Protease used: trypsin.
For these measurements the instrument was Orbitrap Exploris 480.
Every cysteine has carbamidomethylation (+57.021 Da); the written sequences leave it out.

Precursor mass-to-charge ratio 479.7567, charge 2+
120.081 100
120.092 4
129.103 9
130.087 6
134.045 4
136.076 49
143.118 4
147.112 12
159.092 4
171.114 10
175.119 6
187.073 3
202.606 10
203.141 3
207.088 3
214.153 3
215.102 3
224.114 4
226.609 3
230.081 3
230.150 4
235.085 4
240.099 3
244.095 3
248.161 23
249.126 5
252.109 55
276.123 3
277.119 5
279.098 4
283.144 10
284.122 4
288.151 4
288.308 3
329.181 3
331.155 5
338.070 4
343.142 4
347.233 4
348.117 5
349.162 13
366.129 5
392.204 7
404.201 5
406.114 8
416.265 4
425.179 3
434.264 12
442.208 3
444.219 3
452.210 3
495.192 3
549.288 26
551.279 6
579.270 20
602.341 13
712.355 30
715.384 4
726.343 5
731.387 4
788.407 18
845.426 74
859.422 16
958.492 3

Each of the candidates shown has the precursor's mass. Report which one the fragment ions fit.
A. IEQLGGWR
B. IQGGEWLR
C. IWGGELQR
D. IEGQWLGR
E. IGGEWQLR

Choose E, IGGEWQLR.

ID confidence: almost certain
Identified fragments: 845.43 -> y7, 788.41 -> y6, 602.34 -> y4, 171.11 -> b2, 175.12 -> y1, 416.27 -> y3, 731.39 -> y5, 143.12 -> a2, 159.09 -> imm(W), 244.10 -> internal-GGE
Probable second peptide in the scan: HNPMVFYDSVTK, charge 3, m/z 479.90; its peaks: 147.11 -> y1, 248.16 -> y2, 252.11 -> b2, 349.16 -> b3, 434.26 -> y4, 549.29 -> y5, 579.27 -> b5, 712.36 -> y6, 726.34 -> b6, 859.42 -> y7, 958.49 -> y8